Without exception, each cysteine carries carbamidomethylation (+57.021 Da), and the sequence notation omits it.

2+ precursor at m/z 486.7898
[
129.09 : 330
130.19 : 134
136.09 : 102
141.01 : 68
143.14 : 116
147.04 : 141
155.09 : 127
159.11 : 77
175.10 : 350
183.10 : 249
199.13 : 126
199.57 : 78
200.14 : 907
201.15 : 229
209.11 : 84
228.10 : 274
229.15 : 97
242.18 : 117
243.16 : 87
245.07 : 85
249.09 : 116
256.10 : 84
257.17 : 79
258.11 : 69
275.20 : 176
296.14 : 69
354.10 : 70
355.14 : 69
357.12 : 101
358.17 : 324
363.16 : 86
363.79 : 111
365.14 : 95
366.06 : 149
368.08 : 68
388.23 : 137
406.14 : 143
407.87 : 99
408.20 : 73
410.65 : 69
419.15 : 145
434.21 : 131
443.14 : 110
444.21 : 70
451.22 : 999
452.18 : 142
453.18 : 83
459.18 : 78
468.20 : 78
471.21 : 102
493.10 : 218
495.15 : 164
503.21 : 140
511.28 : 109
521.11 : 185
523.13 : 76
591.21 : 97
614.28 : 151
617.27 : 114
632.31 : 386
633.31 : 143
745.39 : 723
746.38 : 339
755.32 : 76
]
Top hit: NLIEDLKK
Confidence: very strong, 99%
PTMs: none
Source protein: Peptidase C14, caspase catalytic subunit p20 (Tery_1841, Q114H7)
Protein positions: 1192-1199
Protein's organism: Trichodesmium erythraeum
Measured neutral mass: 971.565 Da
Assigned peaks: 129.09 [y1-H2O+]; 147.04 [y1+]; 200.14 [a2+]; 228.10 [b2+]; 275.20 [y2+]; 388.23 [y3+]; 503.21 [y4+]; 614.28 [y5-H2O+]; 632.31 [y5+]; 633.31 [y5+ iso1]; 745.39 [y6+]; 746.38 [y6+ iso1]

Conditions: The sample was sourced from Trichodesmium erythraeum IMS101. Recorded for this sample: strain: IMS101. Cleavage enzyme: trypsin. Instrument | Orbitrap Fusion. The fragment scans are low resolution (about ±0.5 m/z).